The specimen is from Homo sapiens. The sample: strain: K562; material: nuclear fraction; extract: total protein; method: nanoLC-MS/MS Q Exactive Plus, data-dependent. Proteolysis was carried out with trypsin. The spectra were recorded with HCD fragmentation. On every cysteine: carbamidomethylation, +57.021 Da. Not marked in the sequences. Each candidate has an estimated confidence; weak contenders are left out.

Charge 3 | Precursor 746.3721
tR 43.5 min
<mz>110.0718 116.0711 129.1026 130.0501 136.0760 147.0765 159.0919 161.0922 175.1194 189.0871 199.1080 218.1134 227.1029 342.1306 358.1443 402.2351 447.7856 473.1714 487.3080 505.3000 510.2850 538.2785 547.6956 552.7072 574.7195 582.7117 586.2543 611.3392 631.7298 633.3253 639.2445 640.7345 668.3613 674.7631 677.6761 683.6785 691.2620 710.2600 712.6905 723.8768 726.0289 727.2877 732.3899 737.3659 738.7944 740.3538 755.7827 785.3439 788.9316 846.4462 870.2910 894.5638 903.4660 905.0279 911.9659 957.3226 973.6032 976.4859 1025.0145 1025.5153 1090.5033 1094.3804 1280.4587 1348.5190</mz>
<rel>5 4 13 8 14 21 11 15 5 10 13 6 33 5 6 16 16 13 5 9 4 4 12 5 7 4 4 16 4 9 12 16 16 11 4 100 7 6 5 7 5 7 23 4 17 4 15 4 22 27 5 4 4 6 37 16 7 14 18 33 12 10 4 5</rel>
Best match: TSPEMDIQNPDDGARKPIPR - 0.99
Mods: none
Molecular formula: C93H153N29O33S
Error: +1.7 ppm
Intensity explained: 51%
Cleavages seen: 12 of 19
Protein: Proliferation marker protein Ki-67 (MKI67, P46013)
Protein's organism: Homo sapiens
Residues the ladder does not order: P10-D11, G13-P19
What each peak is:
mz,ion
161.0922,a2
175.1194,y1
189.0871,b2
358.1443,internal-PEM
447.7856,y8^2
473.1714,internal-PEMD
505.3000,y9^2
586.2543,internal-PEMDI
611.3392,y11^2
668.3613,y12^2
683.6785,y18^3
712.6905,y19^3
723.8768,y13-17^2
732.3899,y13^2
788.9316,y14^2
846.4462,y15^2
894.5638,y8
911.9659,y16^2
976.4859,y17^2
1025.0145,y18^2
1025.5153,y18^2 iso1